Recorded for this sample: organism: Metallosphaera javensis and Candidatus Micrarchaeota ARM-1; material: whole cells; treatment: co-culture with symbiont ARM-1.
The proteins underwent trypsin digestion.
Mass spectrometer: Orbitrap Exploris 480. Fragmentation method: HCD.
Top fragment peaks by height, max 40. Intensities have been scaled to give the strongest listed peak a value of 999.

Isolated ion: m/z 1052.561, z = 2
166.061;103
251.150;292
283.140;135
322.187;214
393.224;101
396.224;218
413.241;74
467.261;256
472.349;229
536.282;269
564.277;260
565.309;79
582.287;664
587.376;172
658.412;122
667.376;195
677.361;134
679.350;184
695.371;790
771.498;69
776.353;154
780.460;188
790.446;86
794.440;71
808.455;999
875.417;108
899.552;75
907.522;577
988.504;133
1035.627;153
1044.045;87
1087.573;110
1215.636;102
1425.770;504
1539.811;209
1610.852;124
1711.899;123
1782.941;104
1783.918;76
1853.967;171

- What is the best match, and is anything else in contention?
  IHAATANPLQVVVAETEQGR
Posterior probability: 99%

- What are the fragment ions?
  y13 (1425.77), b2 (251.15), int. ANPL (396.22), b3 (322.19), y14 (1539.81), b7 (679.35), y18 (1853.97), int. ANP (283.14), y9 (988.50), y15 (1610.85), y16 (1711.90), y10 (1087.57), y17 (1782.94), y11 (1215.64), b4 (393.22), p-NH3 2+ (1044.05), b6 (565.31)

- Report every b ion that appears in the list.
  b2, b3, b4, b6 and b7.

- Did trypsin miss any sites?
  No missed sites.

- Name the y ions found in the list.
  y9, y10, y11, y13, y14, y15, y16, y17 and y18.